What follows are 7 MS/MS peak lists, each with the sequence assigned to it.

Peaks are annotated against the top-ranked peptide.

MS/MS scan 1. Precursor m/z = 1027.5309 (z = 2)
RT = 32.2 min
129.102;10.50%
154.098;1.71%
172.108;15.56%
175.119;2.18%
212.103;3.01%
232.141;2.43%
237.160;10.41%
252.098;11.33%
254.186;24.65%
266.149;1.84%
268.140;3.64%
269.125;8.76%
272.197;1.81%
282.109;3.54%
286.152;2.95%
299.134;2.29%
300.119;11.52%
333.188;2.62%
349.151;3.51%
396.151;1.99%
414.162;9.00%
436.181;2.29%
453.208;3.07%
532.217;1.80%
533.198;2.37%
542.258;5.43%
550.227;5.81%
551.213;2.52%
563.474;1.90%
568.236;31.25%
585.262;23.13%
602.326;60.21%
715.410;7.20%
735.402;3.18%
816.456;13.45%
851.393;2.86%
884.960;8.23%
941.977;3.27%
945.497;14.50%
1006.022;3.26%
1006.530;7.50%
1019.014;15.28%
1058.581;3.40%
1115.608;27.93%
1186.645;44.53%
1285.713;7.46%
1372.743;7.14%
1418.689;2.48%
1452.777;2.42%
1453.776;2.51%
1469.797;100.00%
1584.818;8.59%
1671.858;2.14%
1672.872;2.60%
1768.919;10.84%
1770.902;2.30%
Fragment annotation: y1 175.119 | y2 232.141 | y3 333.188 | y6 602.326 | y7 715.410 | y8 816.456 | y9 945.497 | y10 1058.581 | y11 1115.608 | y12 1186.645 | y13 1285.713 | y14 1372.743 | y15 1469.797 | y15++ 735.402 | y16 1584.818 | y17 1671.858 | y18 1768.919 | y18++ 884.960 | y19++ 941.977 | b1 172.108 | b2 286.152 | b5 585.262 | y15-NH3 1452.777 | b2-H2O 268.140 | b2-NH3 269.125 | b4-NH3 453.208 | b5-NH3 568.236 | b8-NH3 851.393 | parent-NH3++ 1019.014 | int. NP 212.103 | int. PSD-H2O 282.109 | int. NPS 299.134 | int. PSD 300.119 | int. NPSD 414.162 | y15-NH3 M+1 1453.776 | y17 M+1 1672.872
Proposed peptides:
1. (+43.01)-KNPSDPSVAGLETIPTATGR - 0.90
Molecular formula: C86H144N26O32
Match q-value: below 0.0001

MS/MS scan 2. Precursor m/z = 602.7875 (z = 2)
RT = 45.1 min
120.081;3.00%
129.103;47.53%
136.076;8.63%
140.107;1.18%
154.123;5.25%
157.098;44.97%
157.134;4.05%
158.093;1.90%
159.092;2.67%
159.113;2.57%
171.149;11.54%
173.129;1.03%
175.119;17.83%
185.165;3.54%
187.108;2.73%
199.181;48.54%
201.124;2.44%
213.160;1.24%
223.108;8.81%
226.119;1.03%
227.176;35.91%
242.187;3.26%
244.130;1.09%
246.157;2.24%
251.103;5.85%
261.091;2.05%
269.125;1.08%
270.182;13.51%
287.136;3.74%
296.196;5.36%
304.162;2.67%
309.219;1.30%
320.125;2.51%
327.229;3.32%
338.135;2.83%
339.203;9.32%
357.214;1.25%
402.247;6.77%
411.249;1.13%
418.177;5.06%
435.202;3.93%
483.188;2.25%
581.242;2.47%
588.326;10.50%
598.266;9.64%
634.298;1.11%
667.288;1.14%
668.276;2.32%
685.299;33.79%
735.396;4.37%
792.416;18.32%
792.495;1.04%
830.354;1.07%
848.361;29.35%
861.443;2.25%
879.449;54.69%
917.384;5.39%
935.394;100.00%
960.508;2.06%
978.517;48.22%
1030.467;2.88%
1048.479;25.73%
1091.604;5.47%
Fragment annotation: y1 175.119 | y2 304.162 | y3 435.202 | y4 598.266 | y5 685.299 | y6 848.361 | y7 935.394 | y8 1048.479 | b1 157.098 | b2 270.182 | b3 357.214 | y1-NH3 158.093 | y2-NH3 287.136 | y3-NH3 418.177 | y4-NH3 581.242 | y5-H2O 667.288 | y5-NH3 668.276 | y6-H2O 830.354 | y7-H2O 917.384 | b3-H2O 339.203 | a1 129.103 | a2 242.187 | int. IS-CO 173.129 | int. IS 201.124 | int. SY-CO 223.108 | int. SY 251.103 | int. ME 261.091 | int. SYS-H2O 320.125 | int. SYS 338.135 | imm Y 136.076
Proposed peptides:
1. (+43.01)-LISYSYMER - 0.90
Molecular formula: C53H81N13O17S
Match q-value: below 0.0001

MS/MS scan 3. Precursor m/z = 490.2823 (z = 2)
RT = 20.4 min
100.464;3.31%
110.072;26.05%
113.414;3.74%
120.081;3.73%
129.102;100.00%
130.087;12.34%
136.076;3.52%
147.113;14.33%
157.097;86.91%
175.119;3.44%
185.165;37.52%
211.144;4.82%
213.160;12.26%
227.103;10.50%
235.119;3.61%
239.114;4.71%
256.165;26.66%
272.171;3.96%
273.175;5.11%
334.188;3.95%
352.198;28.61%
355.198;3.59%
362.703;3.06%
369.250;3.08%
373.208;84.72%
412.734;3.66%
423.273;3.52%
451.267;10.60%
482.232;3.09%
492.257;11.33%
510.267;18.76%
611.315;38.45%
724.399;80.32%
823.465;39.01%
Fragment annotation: y1 147.113 | y3 373.208 | y4 510.267 | y5 611.315 | y6 724.399 | y6++ 362.703 | y7 823.465 | b1 157.097 | b2 256.165 | b3 369.250 | y1-NH3 130.087 | y3-H2O 355.198 | y4-H2O 492.257 | a1 129.102 | int. VL-CO 185.165 | int. VL 213.160 | int. PE 227.103 | int. HP 235.119 | int. TH 239.114 | int. LTH-H2O 334.188 | int. LTH 352.198 | int. VLTH 451.267 | imm H 110.072
Proposed peptides:
1. (+43.01)-LVLTHPEK - 0.90
Molecular formula: C44H74N12O13
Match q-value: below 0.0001

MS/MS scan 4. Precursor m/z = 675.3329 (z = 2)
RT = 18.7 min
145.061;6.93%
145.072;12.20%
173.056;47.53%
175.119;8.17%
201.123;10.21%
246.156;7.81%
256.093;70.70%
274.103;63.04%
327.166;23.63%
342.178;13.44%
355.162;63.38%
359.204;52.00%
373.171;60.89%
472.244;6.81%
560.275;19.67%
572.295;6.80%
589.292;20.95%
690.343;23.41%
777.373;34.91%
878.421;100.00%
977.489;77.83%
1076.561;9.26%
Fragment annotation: y1 175.119 | y3 359.204 | y5 589.292 | y6 690.343 | y7 777.373 | y8 878.421 | y9 977.489 | y10 1076.561 | b1 173.056 | b2 274.103 | b3 373.171 | b4 472.244 | y3-NH3 342.178 | b2-H2O 256.093 | b3-H2O 355.162 | a1 145.061 | int. TV 201.123
Proposed peptides:
1. (+43.01)-ETVVTSTTEPSR - 0.90
Molecular formula: C54H92N16O24
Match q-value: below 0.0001

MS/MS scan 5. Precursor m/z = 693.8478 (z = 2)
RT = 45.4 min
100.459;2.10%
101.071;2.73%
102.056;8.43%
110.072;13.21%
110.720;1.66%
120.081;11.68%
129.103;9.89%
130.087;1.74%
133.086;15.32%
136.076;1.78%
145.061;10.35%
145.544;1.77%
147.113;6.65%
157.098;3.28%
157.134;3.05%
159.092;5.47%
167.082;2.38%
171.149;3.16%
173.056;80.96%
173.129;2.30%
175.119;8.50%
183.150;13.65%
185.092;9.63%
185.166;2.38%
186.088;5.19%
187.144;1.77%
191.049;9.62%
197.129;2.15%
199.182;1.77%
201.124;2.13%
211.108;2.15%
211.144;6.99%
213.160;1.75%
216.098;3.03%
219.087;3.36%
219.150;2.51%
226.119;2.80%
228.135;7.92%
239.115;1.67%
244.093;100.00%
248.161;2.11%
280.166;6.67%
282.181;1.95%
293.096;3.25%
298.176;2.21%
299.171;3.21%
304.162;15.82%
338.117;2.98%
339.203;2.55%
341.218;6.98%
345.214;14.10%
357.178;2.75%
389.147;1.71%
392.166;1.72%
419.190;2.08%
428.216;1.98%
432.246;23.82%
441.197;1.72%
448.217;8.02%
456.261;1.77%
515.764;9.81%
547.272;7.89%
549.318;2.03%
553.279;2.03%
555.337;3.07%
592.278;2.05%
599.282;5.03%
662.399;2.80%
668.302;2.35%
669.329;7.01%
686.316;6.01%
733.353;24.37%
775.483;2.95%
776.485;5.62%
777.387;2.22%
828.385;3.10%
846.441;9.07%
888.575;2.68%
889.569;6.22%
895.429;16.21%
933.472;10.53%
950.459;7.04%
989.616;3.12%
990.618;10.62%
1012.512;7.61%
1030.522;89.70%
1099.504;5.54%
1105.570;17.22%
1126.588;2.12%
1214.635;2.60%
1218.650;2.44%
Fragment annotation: y1 147.113 | y2 248.161 | y3 345.214 | y4 432.246 | y5 547.272 | y6 733.353 | y7 846.441 | y8 933.472 | y9 1030.522 | y9++ 515.764 | y11 1214.635 | b1 173.056 | b2 244.093 | b3 357.178 | y1-H2O 129.103 | y1-NH3 130.087 | y9-H2O 1012.512 | y10-NH3 1126.588 | a1 145.061 | a2 216.098 | int. PS-CO 157.098 | int. PS-H2O 167.082 | int. SI-CO 173.129 | int. LP-CO 183.150 | int. PS 185.092 | int. SI 201.124 | int. LP 211.144 | int. LPS-H2O 280.166 | int. ALP 282.181 | int. LPS 298.176 | int. WDS 389.147 | int. PSIWD 599.282 | int. PSIWDS 686.316 | imm E 102.056 | imm W 159.092
Proposed peptides:
1. (+43.01)-EALPSIWDSPTK - 0.90
Molecular formula: C62H95N15O21
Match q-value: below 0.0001

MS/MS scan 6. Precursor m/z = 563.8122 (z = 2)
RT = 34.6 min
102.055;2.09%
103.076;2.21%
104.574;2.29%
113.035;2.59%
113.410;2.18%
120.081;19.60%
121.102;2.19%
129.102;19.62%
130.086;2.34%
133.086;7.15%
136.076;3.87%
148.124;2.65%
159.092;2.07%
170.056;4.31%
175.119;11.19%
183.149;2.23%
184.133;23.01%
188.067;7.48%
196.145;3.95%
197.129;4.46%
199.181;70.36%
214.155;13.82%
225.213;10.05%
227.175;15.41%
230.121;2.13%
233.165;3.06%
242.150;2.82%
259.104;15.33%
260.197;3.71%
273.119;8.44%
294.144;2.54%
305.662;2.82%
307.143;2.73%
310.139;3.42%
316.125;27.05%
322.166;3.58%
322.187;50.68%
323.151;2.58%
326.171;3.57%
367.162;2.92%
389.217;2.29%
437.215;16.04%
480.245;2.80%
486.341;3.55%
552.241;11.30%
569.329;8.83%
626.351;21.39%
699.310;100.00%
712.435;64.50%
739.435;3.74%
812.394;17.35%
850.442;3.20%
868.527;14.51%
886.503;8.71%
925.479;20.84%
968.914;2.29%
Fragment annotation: y1 175.119 | y4 486.341 | y6 712.435 | y8 868.527 | b2 188.067 | b3 259.104 | b4 316.125 | b2-H2O 170.056 | int. VPE 326.171 | imm E 102.055
Proposed peptides:
1. (+43.01)-SGAGVPEVVLR - 0.90
Molecular formula: C48H83N15O16
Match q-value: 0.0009

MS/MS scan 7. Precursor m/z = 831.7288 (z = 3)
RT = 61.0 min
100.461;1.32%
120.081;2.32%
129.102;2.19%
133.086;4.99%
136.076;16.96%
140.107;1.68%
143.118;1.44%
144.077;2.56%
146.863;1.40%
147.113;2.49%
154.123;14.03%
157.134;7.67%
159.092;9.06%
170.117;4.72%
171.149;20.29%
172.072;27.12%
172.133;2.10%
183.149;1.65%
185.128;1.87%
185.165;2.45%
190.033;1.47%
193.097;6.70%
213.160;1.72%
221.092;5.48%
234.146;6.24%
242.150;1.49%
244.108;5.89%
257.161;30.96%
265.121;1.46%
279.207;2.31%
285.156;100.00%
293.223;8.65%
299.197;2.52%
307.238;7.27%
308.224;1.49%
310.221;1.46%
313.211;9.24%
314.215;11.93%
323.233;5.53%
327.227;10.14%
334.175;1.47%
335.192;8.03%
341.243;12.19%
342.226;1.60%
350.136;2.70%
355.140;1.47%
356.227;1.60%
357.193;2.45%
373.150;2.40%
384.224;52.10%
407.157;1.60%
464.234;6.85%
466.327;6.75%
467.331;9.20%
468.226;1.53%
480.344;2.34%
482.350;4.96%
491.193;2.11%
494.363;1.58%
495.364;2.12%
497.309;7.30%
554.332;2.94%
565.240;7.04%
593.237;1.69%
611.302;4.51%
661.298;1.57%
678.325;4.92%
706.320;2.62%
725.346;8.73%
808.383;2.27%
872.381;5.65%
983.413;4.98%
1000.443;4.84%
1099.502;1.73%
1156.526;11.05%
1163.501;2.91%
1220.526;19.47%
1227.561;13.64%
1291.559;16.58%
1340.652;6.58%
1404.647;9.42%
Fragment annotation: y1 147.113 | y2 234.146 | y3 335.192 | y4 464.234 | y5 611.302 | y6 725.346 | y7 872.381 | y8 1000.443 | y9 1163.501 | y10 1220.526 | y11 1291.559 | y12 1404.647 | b2 172.072 | b3 285.156 | b4 384.224 | b5 497.309 | b6 554.332 | y1-H2O 129.102 | y7-CH4SO 808.383 | y8-NH3 983.413 | y9-CH4SO 1099.502 | y10-CH4SO 1156.526 | y11-CH4SO 1227.561 | y12-CH4SO 1340.652 | a2 144.077 | a3 257.161 | a4 356.227 | int. AL-CO 157.134 | int. AL 185.128 | int. LV-CO 185.165 | int. GY-CO 193.097 | int. LV 213.160 | int. GY 221.092 | int. LAG 242.150 | int. GW 244.108 | int. LGY 334.175 | int. GYE 350.136 | int. EGW-H2O 355.140 | int. GWL 357.193 | int. EGW 373.150 | int. GYEG 407.157 | imm F 120.081 | imm Y 136.076
Proposed peptides:
1. (+43.01)-GALVLGYEGWLAGYQM(+15.99)NFETSK - 0.90
Molecular formula: C113H165N27O35S
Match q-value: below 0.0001

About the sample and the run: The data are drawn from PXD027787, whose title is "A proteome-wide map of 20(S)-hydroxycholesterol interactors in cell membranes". The sample was obtained from Mus musculus. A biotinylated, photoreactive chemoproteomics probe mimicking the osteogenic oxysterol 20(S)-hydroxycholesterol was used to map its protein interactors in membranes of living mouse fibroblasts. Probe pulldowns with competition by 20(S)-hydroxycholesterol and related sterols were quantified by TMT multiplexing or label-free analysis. Sample conditions: strain: NIH3T3; material: cell lysate; extract: biotinylated 20(S)-hydroxycholesterol probe pulldown. The proteins had been digested by trypsin. MS2 fragmentation method: HCD.